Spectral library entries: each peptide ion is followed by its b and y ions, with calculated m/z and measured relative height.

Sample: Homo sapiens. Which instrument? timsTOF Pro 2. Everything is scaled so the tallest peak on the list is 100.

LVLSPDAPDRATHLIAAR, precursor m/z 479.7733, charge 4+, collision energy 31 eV
426.756	5	y8(2+)
430.277	61	y4
504.807	47	y9(2+)
543.361	22	y5
562.320	12	y10(2+)
610.847	58	y11(2+)
646.365	100	y12(2+)
703.879	77	y13(2+)
752.405	34	y14(2+)
781.468	28	y7
852.505	20	y8

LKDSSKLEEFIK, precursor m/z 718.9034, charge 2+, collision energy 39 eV
357.213	86	b3
407.265	66	y3
531.277	80	b5
772.456	76	b7
778.435	100	y6
1030.542	11	b9
1195.620	41	y10

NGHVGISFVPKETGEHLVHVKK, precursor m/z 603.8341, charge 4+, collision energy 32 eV
275.208	45	y2
309.131	100	b3
362.247	68	y6(2+)
374.276	28	y3
408.199	47	b4
430.777	36	y7(2+)
465.220	47	b5
511.335	33	y4
574.333	59	y10(2+)
578.305	42	b6
610.404	28	y5
638.854	51	y11(2+)
665.337	56	b7
702.902	38	y12(2+)
723.488	72	y6
751.428	96	y13(2+)
812.405	38	b8
860.547	39	y7
901.963	72	b17(2+)
911.473	54	b9
918.012	40	y16(2+)
951.497	69	b18(2+)
1046.611	50	y9
1147.658	6	y10
1404.796	31	y12

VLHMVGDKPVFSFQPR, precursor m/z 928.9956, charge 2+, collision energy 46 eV
272.172	29	y2
350.219	49	b3
481.259	100	b4
580.328	10	b5
634.331	39	y5
752.376	15	b7
781.399	21	y6
880.468	27	y7
880.471	21	b8
977.520	32	y8
977.524	30	b9
1105.615	22	y9
1223.661	26	b11
1277.664	22	y11
1376.732	10	y12
1507.773	22	y13
1585.820	32	b14

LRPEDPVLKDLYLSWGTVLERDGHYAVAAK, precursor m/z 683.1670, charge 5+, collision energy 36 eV
270.192	34	b2
388.255	22	y4
408.722	100	y8(2+)
496.288	23	b4
582.325	31	b10(2+)
608.807	31	y11(2+)
611.315	57	b5
622.356	36	y6
638.867	22	b11(2+)
665.349	35	y12(2+)
708.367	35	b6
714.883	30	y13(2+)
720.398	21	b12(2+)
765.407	38	y14(2+)
776.940	56	b13(2+)
793.918	37	y15(2+)
807.436	34	b7
816.436	4	y8
820.456	46	b14(2+)
886.958	30	y16(2+)
920.520	19	b8
930.474	42	y17(2+)
987.016	11	y18(2+)
1048.615	19	b9
1163.642	15	b10
1276.726	16	b11
1298.692	23	b22(2+)
1352.726	29	y24(2+)

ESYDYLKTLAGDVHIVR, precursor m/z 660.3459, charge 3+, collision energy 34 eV
217.082	52	b2
312.203	74	y5(2+)
387.271	91	y3
433.746	80	y8(2+)
524.330	48	y4
540.812	85	y10(2+)
604.859	79	y11(2+)
623.399	49	y5
658.235	50	b5
678.820	17	b12(2+)
738.426	100	y6
771.320	48	b6
795.447	78	y7
800.446	57	y14(2+)
866.484	20	y8
881.978	74	y15(2+)
979.568	28	y9
1000.462	43	b8
1080.616	44	y10
1184.583	32	b10
1356.632	48	b12

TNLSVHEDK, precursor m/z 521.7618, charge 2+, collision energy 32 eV
262.140	48	y2
528.241	54	y4
627.310	47	y5
714.342	70	y6
781.384	19	b7
827.426	100	y7
896.411	56	b8
941.469	69	y8

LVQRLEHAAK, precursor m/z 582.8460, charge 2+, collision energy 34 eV
426.246	80	y4
497.319	48	b4
555.289	49	y5
610.404	100	b5
739.446	57	b6
824.474	65	y7
876.505	62	b7
947.542	45	b8
952.532	57	y8
1018.579	60	b9

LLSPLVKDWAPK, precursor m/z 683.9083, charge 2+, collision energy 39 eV
244.166	98	y2
314.207	76	b3
315.203	48	y3
501.282	51	y4
616.309	64	y5
623.413	7	b6
744.404	37	y6
843.472	100	y7
956.556	42	y8
1053.609	65	y9
1123.651	7	b10
1140.641	43	y10
1253.725	19	y11

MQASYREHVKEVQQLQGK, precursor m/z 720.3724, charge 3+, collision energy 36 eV
529.304	17	y9(2+)
551.759	94	b9(2+)
573.336	46	y5
578.838	42	y10(2+)
615.806	65	b10(2+)
647.367	53	y11(2+)
680.327	87	b11(2+)
701.394	89	y6
737.340	62	b6
793.891	100	b13(2+)
800.462	51	y7
857.920	86	b14(2+)
866.383	37	b7
914.462	39	b15(2+)
914.987	51	y15(2+)
929.505	41	y8
950.505	47	y16(2+)
978.491	38	b16(2+)
1003.441	20	b8
1007.002	39	b17(2+)
1014.535	54	y17(2+)
1057.600	38	y9
1102.510	34	b9
1156.668	21	y10

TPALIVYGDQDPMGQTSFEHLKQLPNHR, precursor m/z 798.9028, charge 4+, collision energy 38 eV
270.145	33	b3
382.712	49	y6(2+)
383.229	36	b4
426.221	55	y3
496.313	78	b5
503.301	42	y8(2+)
523.274	30	y4
595.381	100	b6
636.352	11	y10(2+)
636.358	24	y5
753.402	58	y12(2+)
758.445	31	b7
764.416	35	y6
803.926	48	y13(2+)
815.466	24	b8
867.955	37	y14(2+)
892.511	18	y7
896.466	47	y15(2+)
930.493	34	b9
961.986	40	y16(2+)
1005.595	27	y8
1010.513	66	y17(2+)
1058.552	54	b10
1068.026	67	y18(2+)
1132.055	43	y19(2+)
1173.579	20	b11
1218.080	62	y21(2+)
1299.611	22	y22(2+)
1418.765	29	y11